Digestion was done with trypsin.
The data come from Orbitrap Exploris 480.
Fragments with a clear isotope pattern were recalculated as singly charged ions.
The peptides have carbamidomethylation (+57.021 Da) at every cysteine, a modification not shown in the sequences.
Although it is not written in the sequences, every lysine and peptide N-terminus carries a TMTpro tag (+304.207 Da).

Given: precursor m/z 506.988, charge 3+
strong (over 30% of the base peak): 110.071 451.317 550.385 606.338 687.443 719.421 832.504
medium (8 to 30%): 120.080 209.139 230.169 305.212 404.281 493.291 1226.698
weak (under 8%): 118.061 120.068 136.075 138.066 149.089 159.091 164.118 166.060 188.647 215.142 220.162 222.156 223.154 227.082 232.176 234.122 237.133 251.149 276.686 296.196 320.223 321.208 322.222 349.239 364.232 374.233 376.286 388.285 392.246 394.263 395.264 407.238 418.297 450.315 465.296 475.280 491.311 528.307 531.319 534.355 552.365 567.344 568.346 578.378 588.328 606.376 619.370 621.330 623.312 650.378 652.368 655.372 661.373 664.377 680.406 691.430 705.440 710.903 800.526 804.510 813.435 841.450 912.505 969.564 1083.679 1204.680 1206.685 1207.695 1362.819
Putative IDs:
1. VSDILHVK, probability 99%
Chemical formula: C57[13C]14H121N13[15N]4O18 | Monoisotopic mass: 1517.9427 Da | Cleavages seen: 7 of 7 | Observed mass: 1517.942 Da
Matched peaks:
- immonium H, 110.071
- b3, 606.338
- y1, 451.317
- b4, 719.421
- b5, 832.504
- y2, 550.385
- y3, 687.443
- int. HV-CO, 209.139
- b1, 404.281
- whole tag, 305.212
- int. HV, 237.133
- a4, 691.430
- b6, 969.564
- int. LH, 251.149
- b2, 491.311
- a5, 804.510
- a1, 376.286
- int. LH-CO, 223.154
- y4, 800.526
- b3-H2O, 588.328
- int. ILH, 364.232